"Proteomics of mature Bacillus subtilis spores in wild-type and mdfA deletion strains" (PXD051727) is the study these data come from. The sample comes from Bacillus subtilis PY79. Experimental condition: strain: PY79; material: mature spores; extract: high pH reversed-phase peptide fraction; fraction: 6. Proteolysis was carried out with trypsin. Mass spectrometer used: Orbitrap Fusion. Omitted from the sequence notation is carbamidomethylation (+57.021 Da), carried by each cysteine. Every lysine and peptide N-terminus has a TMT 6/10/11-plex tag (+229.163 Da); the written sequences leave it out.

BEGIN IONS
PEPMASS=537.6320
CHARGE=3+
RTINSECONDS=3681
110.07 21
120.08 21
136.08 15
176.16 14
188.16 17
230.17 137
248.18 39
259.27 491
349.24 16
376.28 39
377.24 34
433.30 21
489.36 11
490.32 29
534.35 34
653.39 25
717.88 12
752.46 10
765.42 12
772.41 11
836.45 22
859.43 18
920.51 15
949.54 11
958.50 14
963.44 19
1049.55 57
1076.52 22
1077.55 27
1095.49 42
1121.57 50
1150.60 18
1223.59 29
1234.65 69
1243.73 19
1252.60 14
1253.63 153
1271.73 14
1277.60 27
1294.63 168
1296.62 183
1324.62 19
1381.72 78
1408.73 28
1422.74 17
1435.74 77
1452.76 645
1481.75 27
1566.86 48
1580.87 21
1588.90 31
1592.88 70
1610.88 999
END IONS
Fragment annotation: [(376.28, "y1 +K"), (433.30, "y2 +G"), (534.35, "y3 +T"), (772.41, "y5 +SE(na)"), (859.43, "y6 +S"), (958.50, "y7 +V"), (1121.57, "y8 +Y"), (1234.65, "y9 +I"), (377.24, "b1 +F"), (490.32, "b2 +I"), (653.39, "b3 +Y"), (752.46, "b4 +V"), (1077.55, "b7 +SSE(na)"), (349.24, "a1"), (1049.55, "a7"), (1610.88, "precursor"), (120.08, "imm F"), (136.08, "imm Y"), (230.17, "whole tag")]
Peptide candidates:
1) FIYVSSETGK, carrying a sodium ion in place of a proton (+21.982 Da) at an undetermined site (0.40)
2) other (0.60)
Neutral mass: 1609.874 Da